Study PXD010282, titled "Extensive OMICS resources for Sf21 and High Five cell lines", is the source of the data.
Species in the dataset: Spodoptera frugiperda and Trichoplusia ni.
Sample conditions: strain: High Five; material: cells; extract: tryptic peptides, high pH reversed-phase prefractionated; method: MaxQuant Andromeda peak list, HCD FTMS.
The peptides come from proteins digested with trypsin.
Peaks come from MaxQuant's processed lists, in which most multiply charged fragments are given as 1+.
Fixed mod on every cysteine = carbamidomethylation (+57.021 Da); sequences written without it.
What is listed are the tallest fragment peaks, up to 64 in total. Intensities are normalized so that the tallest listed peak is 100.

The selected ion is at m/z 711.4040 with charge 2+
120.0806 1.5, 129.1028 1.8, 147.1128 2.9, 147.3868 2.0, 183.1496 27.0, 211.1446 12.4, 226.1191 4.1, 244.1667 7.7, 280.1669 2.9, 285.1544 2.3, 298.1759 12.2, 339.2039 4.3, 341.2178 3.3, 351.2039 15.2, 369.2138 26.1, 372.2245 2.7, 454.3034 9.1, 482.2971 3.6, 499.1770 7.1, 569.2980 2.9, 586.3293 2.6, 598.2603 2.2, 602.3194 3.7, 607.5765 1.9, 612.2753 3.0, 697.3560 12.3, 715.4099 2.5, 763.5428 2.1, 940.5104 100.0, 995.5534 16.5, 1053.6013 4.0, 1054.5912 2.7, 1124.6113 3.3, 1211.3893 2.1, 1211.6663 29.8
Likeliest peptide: PLSALPQITEQPK (99%)
Modified residues: none
Matched intensity: 85%
Bonds covered: 9 of 12
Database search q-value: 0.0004
Source protein: Uncharacterized protein LOC113509031 (LOC113509031, A0A7E5X654)
Position in protein: 59-71
Observed mass: 1420.793 Da
Residues the ladder does not order: P1-L2, P6-Q7, T9-E10
Ion assignments: 129.10 is y1-H2O, 147.11 is y1, 183.15 is a2, 211.14 is b2, 226.12 is internal PQ, 244.17 is y2, 280.17 is b3-H2O, 298.18 is b3, 339.20 is internal LPQ, 341.22 is a4, 351.20 is b4-H2O, 369.21 is b4, 372.22 is y3, 454.30 is a5, 482.30 is b5, 569.30 is internal PQITE, 602.32 is y5, 697.36 is internal PQITEQ, 715.41 is y6, 940.51 is y8, 1053.60 is y9, 1211.67 is y11